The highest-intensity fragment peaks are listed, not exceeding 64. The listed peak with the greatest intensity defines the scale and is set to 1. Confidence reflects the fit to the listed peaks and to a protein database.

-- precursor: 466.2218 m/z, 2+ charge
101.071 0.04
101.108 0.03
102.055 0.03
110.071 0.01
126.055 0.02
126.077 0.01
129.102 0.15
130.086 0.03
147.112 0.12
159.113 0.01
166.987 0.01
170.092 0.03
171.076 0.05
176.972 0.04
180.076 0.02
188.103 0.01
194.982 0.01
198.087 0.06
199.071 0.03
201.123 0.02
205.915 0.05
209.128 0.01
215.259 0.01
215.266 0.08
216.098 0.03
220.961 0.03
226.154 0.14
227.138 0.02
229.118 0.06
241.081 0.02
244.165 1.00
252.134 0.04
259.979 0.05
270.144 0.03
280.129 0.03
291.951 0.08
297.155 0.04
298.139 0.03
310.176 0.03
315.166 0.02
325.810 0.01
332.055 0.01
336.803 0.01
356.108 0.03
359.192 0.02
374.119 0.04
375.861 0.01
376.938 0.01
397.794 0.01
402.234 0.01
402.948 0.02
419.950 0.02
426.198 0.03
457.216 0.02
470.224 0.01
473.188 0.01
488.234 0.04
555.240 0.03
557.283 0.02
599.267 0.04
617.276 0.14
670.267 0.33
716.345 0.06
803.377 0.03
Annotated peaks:
244.165  y2
670.267  b6-H2O
129.102  y1-H2O
617.276  y5
226.154  y2-H2O
147.112  y1
198.087  b2-H2O
716.345  y6
229.118  VE internal
599.267  y5-H2O
488.234  y4
297.155  b3-H2O
374.119  EED internal
101.071  a1
555.240  b5-H2O
130.086  y1-NH3
298.139  b3-NH3
426.198  b4-H2O
199.071  b2-NH3
216.098  b2
102.055  imm. E
803.377  y7
356.108  EED-H2O internal
101.108  imm. K
359.192  y3
457.216  p-H2O++
227.138  y2-NH3
201.123  VE-CO internal
315.166  b3
188.103  a2
470.224  y4-H2O
473.188  VEED internal
Proposed sequence: QSVEEDPK
Reliability: 99%
Modified residues: none; Chemical formula: C38H62N10O17; Error: -0.4 ppm; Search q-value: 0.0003; From protein: Polyribonucleotide nucleotidyltransferase (pnp, P72659); Protein positions: 293-300; Species: Synechocystis sp.; Neutral mass: 930.429 Da

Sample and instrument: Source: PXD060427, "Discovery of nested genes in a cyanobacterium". The specimen is from Synechocystis sp. PCC 6803. Enzymatic digestion was performed using trypsin. The data come from Q Exactive HF. Multiply charged fragments may be listed at their singly charged m/z, since the data were charge-deconvoluted.